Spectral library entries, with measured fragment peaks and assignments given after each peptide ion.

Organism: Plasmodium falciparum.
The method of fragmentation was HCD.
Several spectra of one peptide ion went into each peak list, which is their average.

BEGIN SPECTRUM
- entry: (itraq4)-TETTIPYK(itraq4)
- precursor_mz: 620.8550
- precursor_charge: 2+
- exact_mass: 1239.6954
110.072 16
129.103 10
133.043 3
136.076 16 [immonium Y]
145.108 21 [cleaved tag]
147.113 7
156.077 3
163.119 3
173.129 2
175.108 6
175.119 9
185.093 2
213.088 2 [int. ET-H2O]
215.140 2 [int. TI]
216.147 2
218.163 9 [a1+]
226.120 2
228.136 2
228.183 6
229.119 2
231.099 2 [int. ET]
232.142 4
246.158 10 [b1+]
259.153 3
260.138 4
289.214 2
291.216 58 [y1+]
301.201 3
314.136 2
347.207 3 [a2+]
348.239 2
375.202 8 [b2+]
388.233 2
388.269 4
390.285 5
402.249 3
404.301 4
405.260 4
415.185 4
432.224 2
454.281 14 [y2+]
458.240 6 [b3-H2O+]
476.250 6 [b3+]
515.260 5
533.273 7
541.275 8
549.334 3
550.333 3
551.334 100 [y3+]
559.288 22 [b4-H2O+]
577.298 15 [b4+]
598.846 2
611.351 2
611.853 6 [prec-H2O++]
646.357 3
662.390 3 [a5+]
664.419 9 [y4+]
672.372 11 [b5-H2O+]
690.383 6 [b5+]
765.468 4 [y5+]
866.518 5 [y6+]
995.558 4 [y7+]
1095.597 3
1096.612 11
END SPECTRUM
Confidence in the match: 99%

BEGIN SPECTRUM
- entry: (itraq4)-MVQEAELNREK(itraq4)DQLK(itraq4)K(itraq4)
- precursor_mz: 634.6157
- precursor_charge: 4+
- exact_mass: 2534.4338
110.071 8
136.076 13
145.108 25 [cleaved tag]
212.103 50
228.182 7
276.150 16 [b1+]
291.215 61 [y1+]
393.776 31
394.268 40 [y4-NH3++]
402.247 16 [int. EK(itraq4)]
402.781 51 [y4++]
404.298 6
405.259 11
420.257 18
503.276 9 [b3+]
563.413 10 [y2+]
568.690 31 [y10+++]
577.970 47 [b12+++]
596.394 8 [y6++]
598.843 6
612.351 4
626.105 7
629.863 11
630.113 19 [prec-H2O++++]
630.362 61 [prec-NH3++++]
630.611 67 [prec-NH3++++ isotope]
632.321 19 [b4+]
660.455 5
672.841 5 [b10++]
676.500 6 [y3+]
678.399 12 [y13+++]
709.735 8
715.074 9
715.411 21
721.083 23 [y14+++]
729.380 5
754.104 41 [y15+++]
792.111 14
792.784 9
797.455 17
797.785 100
804.556 17 [y4+]
832.398 10 [b6+]
865.952 6
866.451 47 [b12++]
917.049 6 [y11++]
1017.093 13 [y13++]
END SPECTRUM
Confidence in the match: 99%

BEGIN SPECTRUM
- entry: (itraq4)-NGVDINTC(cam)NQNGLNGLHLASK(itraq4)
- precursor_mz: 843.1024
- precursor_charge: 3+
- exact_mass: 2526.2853
110.071 53 [immonium H]
133.043 12 [immonium C(cam)]
136.076 21
145.108 26 [cleaved tag]
172.072 8 [int. NG]
184.072 6
198.087 6 [int. NT-H2O]
201.123 6 [int. DI-CO]
216.098 8 [int. NT]
223.155 12 [int. LH-CO]
226.082 8
228.134 10 [int. IN]
228.182 12
229.119 5 [int. DI]
243.109 8 [int. NQ]
251.150 18 [int. LH]
259.152 11 [b1+]
260.136 12
262.085 5 [int. TC(cam)]
275.081 6 [int. C(cam)N]
285.155 6 [int. NGL]
290.161 5
291.215 70 [y1+]
304.176 5
308.172 10 [int. GLH]
316.173 8 [b2+]
342.177 6 [int. GLNG]
343.162 4 [int. DIN]
350.217 21 [y5++]
360.236 4 [y2-H2O+]
370.220 4
378.247 57 [y2+]
387.246 19 [a3+]
388.231 16
404.299 11
415.242 22 [b3+]
416.225 17
421.257 4 [int. GLHL]
431.273 6 [y3-H2O+]
435.270 9 [y7++]
447.280 6
449.284 100 [y3+]
492.292 9 [y8++]
513.242 8 [b4-NH3+]
530.268 77 [b4+]
531.260 64
535.299 5
560.365 5
562.368 74 [y4+]
577.345 14 [y10++]
615.358 5 [a5+]
643.353 28 [b5+]
644.345 24
699.428 44 [y5+]
757.396 27 [b6+]
758.388 22 [b6+ isotope]
812.513 6 [y6+]
840.433 7 [b7-H2O+]
858.444 10 [b7+]
869.533 20 [y7+]
983.576 12 [y8+]
984.570 15
1133.509 6
1154.679 6
END SPECTRUM
Confidence in the match: 99%